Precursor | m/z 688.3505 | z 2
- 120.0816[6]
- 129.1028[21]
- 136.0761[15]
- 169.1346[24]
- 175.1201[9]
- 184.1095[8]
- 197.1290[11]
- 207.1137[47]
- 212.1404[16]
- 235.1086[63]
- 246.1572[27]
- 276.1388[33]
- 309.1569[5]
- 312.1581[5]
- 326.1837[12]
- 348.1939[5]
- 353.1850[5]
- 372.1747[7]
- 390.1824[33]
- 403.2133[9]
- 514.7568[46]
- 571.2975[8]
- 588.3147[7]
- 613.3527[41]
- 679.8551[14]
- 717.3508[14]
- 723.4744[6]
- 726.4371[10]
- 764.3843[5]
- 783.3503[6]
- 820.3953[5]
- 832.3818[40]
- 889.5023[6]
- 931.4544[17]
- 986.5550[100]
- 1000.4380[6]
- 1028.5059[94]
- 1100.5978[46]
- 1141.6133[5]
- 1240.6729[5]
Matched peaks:
ion	m/z
y(1)	175.1201
y(2)	246.1572
y(5)	588.3147
y(6)	717.3508
y(7)	832.3818
y(8)	931.4544
y(9)	1028.5059
y(9)++	514.7568
y(10)++	571.2975
b(2)	235.1086
b(3)	348.1939
a(2)	207.1137
internal-PV-CO	169.1346
internal-PV	197.1290
internal-PVD	312.1581
imm(Y)	136.0761
Possible identities:
  AYLPVDENLDAR (99%)
PTMs: none
Molecular formula: C60H94N16O21
Matched intensity: 51%
Backbone bonds with an ion: 8 of 11
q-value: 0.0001
Precursor neutral mass: 1374.686 Da
Order taken from the database: A1-Y2, N8-D10
Looks chimeric with: M(ox)KNPYLPLPMR/2 at m/z 688.37, with b(2) 276.1388, b(3) 390.1824, y(3) 403.2133, y(5) 613.3527, y(6) 726.4371, y(7) 889.5023, y(8) 986.5550, y(9) 1100.5978

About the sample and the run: Source organism: Desulfofundulus sp. TPOSR. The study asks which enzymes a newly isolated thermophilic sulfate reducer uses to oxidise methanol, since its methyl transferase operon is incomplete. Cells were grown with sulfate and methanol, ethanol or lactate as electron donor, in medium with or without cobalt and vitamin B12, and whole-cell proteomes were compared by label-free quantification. Sample conditions: strain: TPOSR (DSM 110707); genome: GCF_011393055.1; material: cells; treatment: lactate (20 mM) as electron donor; time: mid-exponential phase. Digestion of the proteins employed trypsin. How were the spectra acquired? On Orbitrap Exploris 480, using HCD.